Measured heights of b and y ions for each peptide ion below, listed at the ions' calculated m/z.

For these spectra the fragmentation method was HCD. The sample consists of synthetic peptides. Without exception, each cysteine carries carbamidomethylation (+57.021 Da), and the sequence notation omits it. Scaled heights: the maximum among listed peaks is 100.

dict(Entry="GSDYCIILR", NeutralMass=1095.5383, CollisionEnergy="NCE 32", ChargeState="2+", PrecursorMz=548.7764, x=[145.0608,175.1190,260.0877,288.2030,337.7045,401.2871,419.2362,423.1510,514.3712,583.1817,674.4018,696.2657,837.4651,952.4921], ab=[11,27,18,25,4,40,6,4,57,2,100,1,39,27], label=["b2","y1","b3","y2","y5^2","y3","y6^2","b4","y4","b5","y5","b6","y6","y7"])

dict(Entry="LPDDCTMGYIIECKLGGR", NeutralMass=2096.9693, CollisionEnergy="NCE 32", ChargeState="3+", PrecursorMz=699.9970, x=[175.1190,211.1441,289.1619,326.1711,345.6894,402.2459,441.1980,466.7527,523.2948,530.3409,633.3372,690.3716,698.8574,749.3812,819.4141,829.3966,886.9100,890.3383,932.4982,944.4235,992.9499,1045.5823,1053.4016,1166.4857,1265.6671,1396.7075], ab=[34,41,39,25,20,44,12,36,19,19,33,72,28,31,100,25,44,25,80,50,14,41,33,19,22,9], label=["y1","b2","y3","b3","y6^2","y4","b4","y8^2","y9^2","y5","y11^2","y6","y12^2","y13^2","y7","y14^2","y15^2","b8","y8","y16^2","y17^2","y9","b9","b10","y11","y12"])

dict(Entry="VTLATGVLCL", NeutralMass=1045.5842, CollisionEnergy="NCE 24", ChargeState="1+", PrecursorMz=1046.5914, x=[292.1326,314.2074,385.2445,405.2166,486.2922,504.2850,543.3137,561.3065,642.3821,662.3542,733.3913,755.4662,846.4753,915.4968], ab=[13,1,5,12,6,5,30,19,100,45,20,72,10,30], label=["y2","b3","b4","y3","b5","y4","b6","y5","b7","y6","y7","b8","y8","b9"])

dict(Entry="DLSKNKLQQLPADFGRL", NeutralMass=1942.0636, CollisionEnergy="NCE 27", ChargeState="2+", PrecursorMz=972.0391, x=[229.1183,345.2245,444.2453,492.2929,558.2882,607.3198,686.3832,750.4201,775.4097,799.4672,814.4676,857.9836,888.4938,906.4918,914.5256,927.5258,1016.5524,1055.5844,1144.6110,1168.6685,1257.6949,1385.7899,1451.7853,1499.8329], ab=[9,8,5,65,14,5,12,8,100,18,18,35,31,19,45,12,24,12,48,40,48,18,21,21], label=["b2","y3","b4","y4","b5","y5","b6","y13^2","y7","b7","y14^2","y15^2","y8","b16^2","y16^2","b8","y9","b9","y10","b10","y11","y12","b13","y13"])

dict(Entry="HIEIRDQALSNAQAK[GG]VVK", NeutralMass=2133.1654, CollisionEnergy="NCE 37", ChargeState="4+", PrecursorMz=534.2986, x=[147.1128,173.1284,246.1812,251.1503,345.2496,380.1928,382.7061,446.7354,450.2371,482.2540,538.7960,582.3120,587.3875,639.3335,658.4246,674.8521,738.8813,764.4050,774.3999,786.4832,857.5203,892.4636,895.4688,963.5007,1076.5847,1163.6167], ab=[44,5,23,56,25,9,6,42,4,100,66,52,32,72,76,27,9,6,9,22,6,7,11,15,9,6], label=["y1","y3^2","y2","b2","y3","b3","b6^2","b7^2","b12^3","b8^2","b9^2","b10^2","y4","b11^2","y5","b12^2","b13^2","b6","b14^2","y6","y7","b7","b15^2","b8","b9","b10"])

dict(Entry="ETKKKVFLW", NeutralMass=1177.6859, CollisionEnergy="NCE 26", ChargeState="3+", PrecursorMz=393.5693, x=[205.0972,318.1812,431.2633,474.8051,487.8053,525.3289], ab=[100,8,8,8,75,17], label=["y1","y2","b7^2","y7^2","b8^2","y8^2"])